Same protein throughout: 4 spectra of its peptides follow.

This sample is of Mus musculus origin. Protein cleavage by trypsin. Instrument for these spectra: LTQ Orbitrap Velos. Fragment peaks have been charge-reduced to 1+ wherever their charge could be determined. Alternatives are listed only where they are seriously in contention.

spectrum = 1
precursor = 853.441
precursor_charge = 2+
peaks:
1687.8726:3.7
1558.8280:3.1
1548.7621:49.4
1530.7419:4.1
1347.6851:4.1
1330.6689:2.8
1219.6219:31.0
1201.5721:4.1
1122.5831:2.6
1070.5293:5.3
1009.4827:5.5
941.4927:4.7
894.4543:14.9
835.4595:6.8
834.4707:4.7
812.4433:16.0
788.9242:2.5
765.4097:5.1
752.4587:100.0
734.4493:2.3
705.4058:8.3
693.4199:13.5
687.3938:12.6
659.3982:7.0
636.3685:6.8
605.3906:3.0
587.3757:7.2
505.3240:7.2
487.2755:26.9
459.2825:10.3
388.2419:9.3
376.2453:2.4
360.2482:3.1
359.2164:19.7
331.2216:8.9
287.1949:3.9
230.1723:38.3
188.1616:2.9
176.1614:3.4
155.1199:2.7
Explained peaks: 505.32 -> y2, 636.37 -> y3, 765.41 -> y4, 894.45 -> y5, 1009.48 -> y6, 1219.62 -> y8, 1347.69 -> y9, 359.22 -> b1, 487.28 -> b2, 812.44 -> b5, 941.49 -> b6, 1070.53 -> b7, 1201.57 -> b8, 1558.83 -> b9, 331.22 -> a1, 459.28 -> a2, 230.17 -> whole tag
Sequence: (tmt)-EQPLDEEMK(tmt)E
Confidence in the match: near certain

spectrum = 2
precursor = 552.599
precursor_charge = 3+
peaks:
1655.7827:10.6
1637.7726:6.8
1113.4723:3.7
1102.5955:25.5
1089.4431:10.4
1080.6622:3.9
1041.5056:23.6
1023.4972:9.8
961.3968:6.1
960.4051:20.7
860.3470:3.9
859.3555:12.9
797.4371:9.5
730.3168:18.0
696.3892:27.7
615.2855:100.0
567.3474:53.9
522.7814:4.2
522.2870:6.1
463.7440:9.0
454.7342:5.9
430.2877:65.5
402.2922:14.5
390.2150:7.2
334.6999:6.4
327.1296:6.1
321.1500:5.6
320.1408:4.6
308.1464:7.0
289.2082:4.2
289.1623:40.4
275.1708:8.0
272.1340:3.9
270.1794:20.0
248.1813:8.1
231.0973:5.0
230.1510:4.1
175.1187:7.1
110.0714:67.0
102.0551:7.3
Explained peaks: 175.12 -> y1, 289.16 -> y2, 615.29 -> y5, 308.15 -> y5++, 730.32 -> y6, 859.36 -> y7, 960.41 -> y8, 1089.44 -> y9, 430.29 -> b2, 567.35 -> b3, 696.39 -> b4, 797.44 -> b5, 463.74 -> b6++, 1041.51 -> b7, 272.13 -> y2-NH3, 275.17 -> b3-H2O++, 390.22 -> b5-H2O++, 454.73 -> b6-H2O++, 1023.50 -> b7-H2O, 289.21 -> a1, 402.29 -> a2, 1655.78 -> p, 231.10 -> int. ET, 327.13 -> int. DPN, 102.06 -> imm(E), 110.07 -> imm(H)
Sequence: (tmt)-SIHETEDPNDNR
Confidence in the match: near certain

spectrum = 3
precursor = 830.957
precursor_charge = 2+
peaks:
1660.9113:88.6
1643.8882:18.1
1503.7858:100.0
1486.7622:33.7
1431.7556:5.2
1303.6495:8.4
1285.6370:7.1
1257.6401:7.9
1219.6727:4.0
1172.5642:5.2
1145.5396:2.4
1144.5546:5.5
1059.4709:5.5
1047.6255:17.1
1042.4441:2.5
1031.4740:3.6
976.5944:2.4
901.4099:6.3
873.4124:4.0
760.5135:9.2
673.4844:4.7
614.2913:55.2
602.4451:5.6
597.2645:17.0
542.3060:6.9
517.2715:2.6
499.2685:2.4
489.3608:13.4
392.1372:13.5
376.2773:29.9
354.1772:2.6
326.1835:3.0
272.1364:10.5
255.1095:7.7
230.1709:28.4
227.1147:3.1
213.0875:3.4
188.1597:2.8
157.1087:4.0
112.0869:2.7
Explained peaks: 376.28 -> y1, 489.36 -> y2, 602.45 -> y3, 673.48 -> y4, 760.51 -> y5, 976.59 -> y7, 1047.63 -> y8, 1219.67 -> y10, 272.14 -> b2, 499.27 -> b5, 614.29 -> b6, 901.41 -> b9, 1059.47 -> b11, 1172.56 -> b12, 1285.64 -> b13, 255.11 -> b2-NH3, 354.18 -> b3-NH3, 597.26 -> b6-NH3, 1042.44 -> b11-NH3, 873.41 -> a9, 1031.47 -> a11, 1257.64 -> a13, 1660.91 -> p, 112.09 -> imm(R-NH3), 230.17 -> whole tag
Sequence: RDVAGDASESALLK(tmt)
Confidence in the match: near certain

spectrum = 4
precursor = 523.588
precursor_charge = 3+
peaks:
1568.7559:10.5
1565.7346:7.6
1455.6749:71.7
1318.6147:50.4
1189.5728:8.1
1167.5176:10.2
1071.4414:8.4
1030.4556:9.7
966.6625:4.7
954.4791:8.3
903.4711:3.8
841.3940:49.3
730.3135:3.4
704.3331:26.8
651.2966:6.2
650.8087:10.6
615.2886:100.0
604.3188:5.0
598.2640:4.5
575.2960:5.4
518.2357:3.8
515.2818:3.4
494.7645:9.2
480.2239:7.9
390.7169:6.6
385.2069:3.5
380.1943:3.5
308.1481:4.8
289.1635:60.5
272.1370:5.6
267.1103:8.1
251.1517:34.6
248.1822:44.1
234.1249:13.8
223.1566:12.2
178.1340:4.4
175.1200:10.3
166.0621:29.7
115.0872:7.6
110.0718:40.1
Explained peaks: 175.12 -> y1, 289.16 -> y2, 518.24 -> y4, 615.29 -> y5, 308.15 -> y5++, 730.31 -> y6, 954.48 -> b6, 272.14 -> y2-NH3, 598.26 -> y5-NH3, 1071.44 -> y9-H2O, 1568.76 -> p, 110.07 -> imm(H)
Sequence: (tmt)-IHETEDPNDNR
Confidence in the match: near certain

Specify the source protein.
Sodium/potassium-transporting ATPase subunit alpha-3 (Atp1a3, Q6PIC6).

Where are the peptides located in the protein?
RDVAGDASESALLK (435-448), SIHETEDPNDNR (481-492), IHETEDPNDNR (482-492), EQPLDEEMKE (517-526).

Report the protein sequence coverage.
36 of its 1013 residues (4%).